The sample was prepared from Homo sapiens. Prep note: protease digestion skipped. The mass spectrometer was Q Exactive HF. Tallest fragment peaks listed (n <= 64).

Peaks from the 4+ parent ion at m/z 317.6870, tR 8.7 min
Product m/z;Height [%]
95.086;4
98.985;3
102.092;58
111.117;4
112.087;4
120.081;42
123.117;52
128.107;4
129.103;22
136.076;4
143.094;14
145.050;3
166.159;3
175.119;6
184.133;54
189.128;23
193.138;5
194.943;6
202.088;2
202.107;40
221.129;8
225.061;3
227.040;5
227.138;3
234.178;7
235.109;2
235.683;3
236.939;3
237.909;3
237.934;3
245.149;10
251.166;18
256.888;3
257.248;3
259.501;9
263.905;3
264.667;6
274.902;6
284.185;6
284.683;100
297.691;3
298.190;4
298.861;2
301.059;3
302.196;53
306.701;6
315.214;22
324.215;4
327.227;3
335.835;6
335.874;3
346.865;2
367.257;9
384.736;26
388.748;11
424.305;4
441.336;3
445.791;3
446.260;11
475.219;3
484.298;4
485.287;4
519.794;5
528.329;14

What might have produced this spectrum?
KTFDFKGLRR, probability 99%

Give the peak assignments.
120.081 -> imm(F), 315.214 -> y5++, 251.166 -> y4++, 446.260 -> y7++, 388.748 -> y6++, 259.501 -> y6+++, 306.701 -> y5-NH3++, 175.119 -> y1, 519.794 -> y8++, 484.298 -> y4-NH3, 112.087 -> imm(R-NH3), 475.219 -> b4-NH3, 346.865 -> y8+++

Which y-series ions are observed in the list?
y1, y4, y5, y6, y7 and y8.

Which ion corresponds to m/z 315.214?
m/z 315.214 is labelled y5++, which refers to the last 5 residues (KGLRR), charge 2+.

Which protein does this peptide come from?
DENN domain-containing protein 2B (DENND2B, P78524), residues 218 to 227.

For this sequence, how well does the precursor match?
Referenced to the computed m/z of 317.6872, the error is -0.6 ppm.